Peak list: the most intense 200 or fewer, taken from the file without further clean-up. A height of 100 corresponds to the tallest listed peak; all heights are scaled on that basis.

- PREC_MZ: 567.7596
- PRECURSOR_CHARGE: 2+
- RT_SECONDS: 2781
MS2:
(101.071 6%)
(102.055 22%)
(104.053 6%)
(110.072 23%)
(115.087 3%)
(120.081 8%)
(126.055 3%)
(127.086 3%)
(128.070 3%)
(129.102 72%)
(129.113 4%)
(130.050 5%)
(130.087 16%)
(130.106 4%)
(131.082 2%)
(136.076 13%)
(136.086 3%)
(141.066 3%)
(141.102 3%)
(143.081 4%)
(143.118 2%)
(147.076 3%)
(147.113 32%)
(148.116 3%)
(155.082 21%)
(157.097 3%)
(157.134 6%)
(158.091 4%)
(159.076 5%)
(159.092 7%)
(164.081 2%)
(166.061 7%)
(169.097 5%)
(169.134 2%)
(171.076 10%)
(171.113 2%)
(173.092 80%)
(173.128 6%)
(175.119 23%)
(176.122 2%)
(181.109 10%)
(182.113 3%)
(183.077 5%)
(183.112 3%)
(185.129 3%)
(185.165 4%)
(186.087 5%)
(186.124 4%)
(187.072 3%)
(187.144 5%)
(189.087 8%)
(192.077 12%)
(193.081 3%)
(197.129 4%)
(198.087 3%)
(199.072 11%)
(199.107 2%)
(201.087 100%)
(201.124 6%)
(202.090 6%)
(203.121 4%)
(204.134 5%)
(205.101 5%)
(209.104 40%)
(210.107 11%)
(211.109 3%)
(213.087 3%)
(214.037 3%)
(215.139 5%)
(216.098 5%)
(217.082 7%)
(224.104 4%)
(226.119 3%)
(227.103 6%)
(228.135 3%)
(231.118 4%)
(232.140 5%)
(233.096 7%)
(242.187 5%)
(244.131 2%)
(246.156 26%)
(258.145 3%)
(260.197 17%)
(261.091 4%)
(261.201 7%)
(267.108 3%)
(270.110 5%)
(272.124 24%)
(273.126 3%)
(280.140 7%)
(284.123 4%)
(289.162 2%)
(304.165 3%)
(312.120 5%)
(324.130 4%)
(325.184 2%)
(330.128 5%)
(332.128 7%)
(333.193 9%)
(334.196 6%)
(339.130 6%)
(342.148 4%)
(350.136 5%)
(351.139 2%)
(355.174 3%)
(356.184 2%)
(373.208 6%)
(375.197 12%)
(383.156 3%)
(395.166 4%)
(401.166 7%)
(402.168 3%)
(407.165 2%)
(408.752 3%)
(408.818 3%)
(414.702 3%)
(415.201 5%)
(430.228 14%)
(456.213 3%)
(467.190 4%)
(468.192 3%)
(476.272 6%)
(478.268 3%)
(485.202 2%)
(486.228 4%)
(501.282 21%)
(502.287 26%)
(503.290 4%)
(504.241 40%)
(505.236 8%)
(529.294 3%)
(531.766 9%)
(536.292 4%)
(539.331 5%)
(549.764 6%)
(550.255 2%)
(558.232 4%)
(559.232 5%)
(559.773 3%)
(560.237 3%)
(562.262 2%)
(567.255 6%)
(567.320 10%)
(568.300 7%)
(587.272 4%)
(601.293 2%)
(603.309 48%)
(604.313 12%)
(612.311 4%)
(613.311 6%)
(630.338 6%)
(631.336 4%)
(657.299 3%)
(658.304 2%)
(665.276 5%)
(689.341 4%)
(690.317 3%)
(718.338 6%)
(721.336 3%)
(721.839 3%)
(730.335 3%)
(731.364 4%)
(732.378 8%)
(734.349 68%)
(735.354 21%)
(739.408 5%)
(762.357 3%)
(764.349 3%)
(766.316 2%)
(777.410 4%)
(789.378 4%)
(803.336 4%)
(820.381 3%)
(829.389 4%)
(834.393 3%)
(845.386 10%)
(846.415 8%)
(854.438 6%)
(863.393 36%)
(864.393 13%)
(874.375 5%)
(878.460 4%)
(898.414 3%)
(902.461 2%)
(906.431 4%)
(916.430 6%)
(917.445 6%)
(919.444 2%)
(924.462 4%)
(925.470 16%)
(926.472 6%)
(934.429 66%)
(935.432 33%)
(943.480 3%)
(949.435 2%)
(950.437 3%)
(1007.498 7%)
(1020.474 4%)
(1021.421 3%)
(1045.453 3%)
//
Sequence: AEAEMVEEAR
Estimated confidence: 99%
Theoretical neutral mass: 1133.5023 Da
Error: +2.1 ppm
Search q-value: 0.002
Source protein: Myosin motor domain-containing protein (DPMN_026642, A0A9D4RDQ0)
Residues: 791-800
Measured neutral mass: 1133.505 Da
Termini: one end was not made by the enzyme
Order taken from the database: A1-E2
Fragment ions:
102.055 → imm. E
104.053 → imm. M
129.113 → imm. R
158.091 → y1-NH3
173.092 → a2
175.119 → y1
176.122 → y1 iso1
183.077 → b2-H2O
201.087 → b2
202.090 → b2 iso1
203.121 → internal-MV-CO
231.118 → internal-MV
233.096 → internal-EM-CO
244.131 → a3
246.156 → y2
261.091 → internal-EM
272.124 → b3
273.126 → b3 iso1
312.120 → internal-EAE-H2O
330.128 → internal-EAE
332.128 → internal-AEM
375.197 → y3
383.156 → b4-H2O
401.166 → b4
402.168 → b4 iso1
486.228 → y4-H2O
504.241 → y4
603.309 → y5
604.313 → y5 iso1
734.349 → y6
735.354 → y6 iso1
845.386 → y7-H2O
863.393 → y7
864.393 → y7 iso1
934.429 → y8
935.432 → y8 iso1
1045.453 → y9-H2O

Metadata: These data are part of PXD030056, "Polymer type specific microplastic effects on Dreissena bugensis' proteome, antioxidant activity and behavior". Sample organism: Dreissena rostriformis bugensis. Recorded for this sample: material: digestive gland. The proteins had been digested by trypsin. Data were collected on Q Exactive HF-X.